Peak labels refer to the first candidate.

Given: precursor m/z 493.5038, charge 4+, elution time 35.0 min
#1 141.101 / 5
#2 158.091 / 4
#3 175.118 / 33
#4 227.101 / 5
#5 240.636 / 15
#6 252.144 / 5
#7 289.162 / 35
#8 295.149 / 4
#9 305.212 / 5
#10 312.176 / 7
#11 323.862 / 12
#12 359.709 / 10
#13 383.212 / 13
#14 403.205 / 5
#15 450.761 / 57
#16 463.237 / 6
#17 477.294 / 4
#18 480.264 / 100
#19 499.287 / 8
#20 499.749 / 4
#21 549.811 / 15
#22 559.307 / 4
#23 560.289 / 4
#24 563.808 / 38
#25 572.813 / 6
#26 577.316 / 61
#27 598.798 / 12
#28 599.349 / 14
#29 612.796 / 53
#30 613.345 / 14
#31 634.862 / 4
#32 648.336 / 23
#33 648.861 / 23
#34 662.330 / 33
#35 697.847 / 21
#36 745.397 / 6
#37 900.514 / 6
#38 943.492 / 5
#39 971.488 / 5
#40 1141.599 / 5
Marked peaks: 175.118: y1, 312.176: y2, 383.212: y3, 480.264: y4, 240.636: y4++, 577.316: y5, 289.162: y5++, 359.709: b3++, 499.749: b5++, 612.796: b7++, 662.330: b8++, 697.847: b9++, 158.091: y1-NH3, 295.149: y2-NH3, 463.237: y4-NH3, 560.289: y5-NH3, 900.514: b5-H3PO4, 450.761: b5-H3PO4++, 499.287: b6-H3PO4++, 563.808: b7-H3PO4++, 613.345: b8-H3PO4++, 648.861: b9-H3PO4++, 227.101: internal PE, 403.205: internal PPAH, 305.212: intact tag
Top candidate: (+304.21)-QERLS(+79.97)PEVAPPAHR (confident)
Chemical formula: C76[13C]7H137N24[15N]2O27P; Calculated mass: 1970.0060 Da; Precursor error: -10.1 ppm; Explained intensity: 82%; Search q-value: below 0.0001; Source protein: Smad nuclear-interacting protein 1 (SNIP1, Q8TAD8); Residues: 31-44; Organism: Homo sapiens; Neutral mass: 1969.986 Da; Order not fixed by the main ion series: Q1-R3, L4-S5, P6-E7

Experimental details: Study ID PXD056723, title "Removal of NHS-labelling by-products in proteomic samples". Species listed for the study: Homo sapiens and Bos taurus. Proteolytic enzyme: trypsin. Precursors were fragmented using HCD; instrument: Orbitrap Ascend.